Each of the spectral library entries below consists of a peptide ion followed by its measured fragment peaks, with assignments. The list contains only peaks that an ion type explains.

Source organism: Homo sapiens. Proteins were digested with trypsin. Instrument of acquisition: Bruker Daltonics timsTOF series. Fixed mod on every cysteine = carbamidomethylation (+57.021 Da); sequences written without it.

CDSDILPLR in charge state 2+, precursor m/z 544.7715
```
ion 276.065: 5 b2+
ion 345.079: 7 b3-H2O+
ion 363.092: 18 b3+
ion 368.231: 11 y3-NH3+
ion 385.251: 100 y3+
ion 478.120: 34 b4+
ion 498.338: 59 y4+
ion 535.764: 37 parent-H2O++
ion 611.416: 74 y5+
ion 726.445: 71 y6+
ion 813.475: 18 y7+
ion 911.487: 5 y8-NH3+
ion 928.502: 58 y8+
```
Confidence in the match: 99%